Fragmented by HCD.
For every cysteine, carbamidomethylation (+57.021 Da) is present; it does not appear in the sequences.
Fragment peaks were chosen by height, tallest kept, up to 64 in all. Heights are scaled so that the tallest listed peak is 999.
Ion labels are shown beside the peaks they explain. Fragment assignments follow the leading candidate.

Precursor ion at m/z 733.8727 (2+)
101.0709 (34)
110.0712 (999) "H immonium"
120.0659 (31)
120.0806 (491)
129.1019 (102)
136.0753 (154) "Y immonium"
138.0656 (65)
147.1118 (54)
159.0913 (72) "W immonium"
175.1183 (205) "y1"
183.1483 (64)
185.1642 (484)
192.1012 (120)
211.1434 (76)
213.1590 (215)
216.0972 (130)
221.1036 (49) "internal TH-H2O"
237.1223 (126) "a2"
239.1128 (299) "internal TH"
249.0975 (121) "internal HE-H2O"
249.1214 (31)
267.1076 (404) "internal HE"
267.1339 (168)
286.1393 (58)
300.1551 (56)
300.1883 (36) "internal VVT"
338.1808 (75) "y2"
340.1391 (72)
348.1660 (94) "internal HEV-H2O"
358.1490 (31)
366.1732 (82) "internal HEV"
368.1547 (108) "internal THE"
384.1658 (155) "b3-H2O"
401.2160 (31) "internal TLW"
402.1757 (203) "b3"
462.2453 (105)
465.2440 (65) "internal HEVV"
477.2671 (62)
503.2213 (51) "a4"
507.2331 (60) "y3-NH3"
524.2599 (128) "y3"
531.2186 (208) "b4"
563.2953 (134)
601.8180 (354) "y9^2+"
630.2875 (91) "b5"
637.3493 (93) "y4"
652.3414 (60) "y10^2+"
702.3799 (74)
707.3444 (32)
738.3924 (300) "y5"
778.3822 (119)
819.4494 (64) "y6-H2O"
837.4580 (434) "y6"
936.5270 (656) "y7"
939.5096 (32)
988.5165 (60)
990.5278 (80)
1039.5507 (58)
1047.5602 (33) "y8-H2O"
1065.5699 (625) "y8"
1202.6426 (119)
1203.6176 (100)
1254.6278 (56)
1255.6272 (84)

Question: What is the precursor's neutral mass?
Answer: 1465.731 Da. Working: subtract the proton mass 1.00728 from the m/z, then multiply by 2.

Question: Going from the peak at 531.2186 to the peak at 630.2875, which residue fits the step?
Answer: The peaks are 99.0689 apart, matching valine (V) with residue mass 99.0684.

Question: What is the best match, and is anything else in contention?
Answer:
1. YTHEVVTLWYR (confidence 99%)